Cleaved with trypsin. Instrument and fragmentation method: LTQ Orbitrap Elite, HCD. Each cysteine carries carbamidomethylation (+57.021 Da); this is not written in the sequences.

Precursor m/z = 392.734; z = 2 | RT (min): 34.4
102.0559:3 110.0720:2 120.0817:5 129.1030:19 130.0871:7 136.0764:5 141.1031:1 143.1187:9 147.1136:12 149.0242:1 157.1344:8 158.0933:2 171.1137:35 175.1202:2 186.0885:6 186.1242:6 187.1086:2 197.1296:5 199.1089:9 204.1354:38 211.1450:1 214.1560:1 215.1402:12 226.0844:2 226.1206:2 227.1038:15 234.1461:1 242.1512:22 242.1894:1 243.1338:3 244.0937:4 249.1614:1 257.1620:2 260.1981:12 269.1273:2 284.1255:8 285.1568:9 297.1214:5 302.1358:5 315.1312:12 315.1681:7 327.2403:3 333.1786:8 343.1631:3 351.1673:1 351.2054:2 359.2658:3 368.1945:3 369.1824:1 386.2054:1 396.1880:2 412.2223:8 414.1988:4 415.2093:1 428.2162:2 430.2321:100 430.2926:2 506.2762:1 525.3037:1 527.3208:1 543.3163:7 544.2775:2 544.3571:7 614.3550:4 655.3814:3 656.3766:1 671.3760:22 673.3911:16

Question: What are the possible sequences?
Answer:
  LGAIPEGK (prob. 99%)

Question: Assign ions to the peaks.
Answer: 102.0559 [E immonium], 129.1030 [y1-H2O], 130.0871 [y1-NH3], 143.1187 [a2], 147.1136 [y1], 171.1137 [b2], 186.1242 [y2-H2O], 187.1086 [y2-NH3], 199.1089 [internal PE-CO], 204.1354 [y2], 211.1450 [internal IP], 214.1560 [a3], 227.1038 [internal PE], 242.1512 [b3], 284.1255 [internal PEG], 315.1681 [y3-H2O], 333.1786 [y3], 412.2223 [y4-H2O], 430.2321 [y4], 525.3037 [y5-H2O], 543.3163 [y5], 614.3550 [y6], 671.3760 [y7]

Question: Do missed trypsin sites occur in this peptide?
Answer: There are none.

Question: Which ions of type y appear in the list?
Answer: y1, y2, y3, y4, y5, y6 and y7.

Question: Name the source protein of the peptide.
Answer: Cytochrome b-c1 complex subunit Rieske, mitochondrial (RIP1, A0A1D8PJX3), residues 95 to 102.